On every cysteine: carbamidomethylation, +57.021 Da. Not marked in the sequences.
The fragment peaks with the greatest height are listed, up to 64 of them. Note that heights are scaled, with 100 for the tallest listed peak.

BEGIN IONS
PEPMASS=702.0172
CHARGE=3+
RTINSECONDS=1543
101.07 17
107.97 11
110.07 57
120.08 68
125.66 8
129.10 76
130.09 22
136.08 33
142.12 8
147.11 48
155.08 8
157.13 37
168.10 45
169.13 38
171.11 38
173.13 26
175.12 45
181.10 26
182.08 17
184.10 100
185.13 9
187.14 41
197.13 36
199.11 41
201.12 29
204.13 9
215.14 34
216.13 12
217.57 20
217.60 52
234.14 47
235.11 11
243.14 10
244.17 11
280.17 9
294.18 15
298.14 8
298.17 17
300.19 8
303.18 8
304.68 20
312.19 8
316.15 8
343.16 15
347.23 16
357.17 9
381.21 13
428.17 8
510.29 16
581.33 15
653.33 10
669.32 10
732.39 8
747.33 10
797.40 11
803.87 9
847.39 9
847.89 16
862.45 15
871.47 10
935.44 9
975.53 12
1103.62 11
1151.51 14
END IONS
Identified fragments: 147.11 y1 | 234.14 y2 | 347.23 y3 | 510.29 y4 | 581.33 y5 | 935.44 y8 | 1151.51 y10 | 747.33 y12(2+) | 803.87 y13(2+) | 847.39 y14(2+) | 197.13 b2 | 298.17 b3 | 129.10 y1-H2O | 130.09 y1-NH3 | 216.13 y2-H2O | 280.17 b3-H2O | 169.13 a2 | 294.18 internal-PTI-H2O | 312.19 internal-PTI | 110.07 immonium H | 136.08 immonium Y | 847.89 y14(2+) M+1
First choice: VPTISINK[Succinyl]TDGCHAYLSK, confident
Modified residues: succinylation on K8
Chemical formula: C91H146N24O31S
Bonds covered: 12 of 17
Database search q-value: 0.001
Protein: Adenylyl cyclase-associated protein 1 (Cap1, P40124)
Protein's organism: Mus musculus
Neutral mass: 2103.030 Da
Stretches of unproven order: V1-P2, N7-K8, T9-D10, G11-H13

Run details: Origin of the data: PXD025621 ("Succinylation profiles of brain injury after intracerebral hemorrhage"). Biological source: Mus musculus. Proteolysis: trypsin. Fragment spectra were generated by HCD and measured on Q Exactive HF.